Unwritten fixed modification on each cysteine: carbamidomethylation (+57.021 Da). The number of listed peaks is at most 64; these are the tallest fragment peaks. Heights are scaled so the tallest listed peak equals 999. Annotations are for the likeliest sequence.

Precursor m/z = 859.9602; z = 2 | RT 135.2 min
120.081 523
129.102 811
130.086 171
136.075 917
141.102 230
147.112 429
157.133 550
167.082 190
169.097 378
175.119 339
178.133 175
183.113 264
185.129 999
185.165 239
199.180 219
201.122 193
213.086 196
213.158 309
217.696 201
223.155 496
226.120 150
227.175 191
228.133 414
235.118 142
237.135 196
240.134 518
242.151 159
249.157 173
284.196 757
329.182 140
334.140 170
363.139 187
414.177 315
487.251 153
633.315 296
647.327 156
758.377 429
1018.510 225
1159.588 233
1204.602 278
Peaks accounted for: 147.112 is y1 +K; 633.315 is y6; 1159.588 is y11; 185.129 is b2 +AI; 284.196 is b3 +V; 129.102 is y1-H2O; 130.086 is y1-NH3; 201.122 is y2-NH3; 329.182 is y3-NH3; 157.133 is a2; 414.177 is int PMNA; 136.075 is Imm-Y
Best candidate: AIVIYPMNALATDQAK
Estimated probability: 90%
Mods: none
Theoretical neutral mass: 1717.9073 Da
Mass error: -0.8 ppm
Organism: Proteus mirabilis

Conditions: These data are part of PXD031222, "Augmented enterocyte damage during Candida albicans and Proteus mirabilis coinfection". Species listed for the study: Candida albicans and Proteus mirabilis HI4320. Conditions of this sample: strain: HI4320; medium: KBM cell culture medium; treatment: none (unconditioned medium); time: 5 h. The enzyme used for digestion was trypsin. The instrument was Q Exactive HF.